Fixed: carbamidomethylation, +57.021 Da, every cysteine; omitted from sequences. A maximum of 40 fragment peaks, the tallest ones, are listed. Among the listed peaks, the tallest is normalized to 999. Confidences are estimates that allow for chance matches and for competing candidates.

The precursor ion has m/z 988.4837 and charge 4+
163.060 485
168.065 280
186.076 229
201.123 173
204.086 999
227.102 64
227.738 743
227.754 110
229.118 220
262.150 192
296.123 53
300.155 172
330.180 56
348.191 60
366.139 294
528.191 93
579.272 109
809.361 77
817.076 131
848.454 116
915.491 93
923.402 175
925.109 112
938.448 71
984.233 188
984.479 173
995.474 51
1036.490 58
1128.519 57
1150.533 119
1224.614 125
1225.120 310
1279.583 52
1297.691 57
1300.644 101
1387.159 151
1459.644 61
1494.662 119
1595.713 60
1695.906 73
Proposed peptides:
#1 VEAVSSSVRPGNLQTGLPESFSLTGGTENLNTETTDSR (good, 90%)
Molecular formula: C164H268N48O65 | Calculated mass: 3949.9141 Da | Intensity explained: 34% | Backbone bonds with an ion: 13 of 37 | Precursor neutral mass: 3949.906 Da
Identified fragments: 201.123 -> a2 | 229.118 -> b2 | 262.150 -> y2 | 300.155 -> b3 | 330.180 -> FSL-H2O internal | 348.191 -> FSL internal | 579.272 -> y5 | 809.361 -> y7 | 848.454 -> b17^2+ | 915.491 -> b9 | 923.402 -> y8 | 984.233 -> precursor-NH3^4+ | 984.479 -> precursor-NH3^4+ isotope | 1036.490 -> y9 | 1128.519 -> y21^2+ | 1150.533 -> y10 | 1279.583 -> y11 | 1494.662 -> y14 | 1595.713 -> y15 | 1695.906 -> b17

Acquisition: Digestion: trypsin. The experiment used HCD for fragmentation.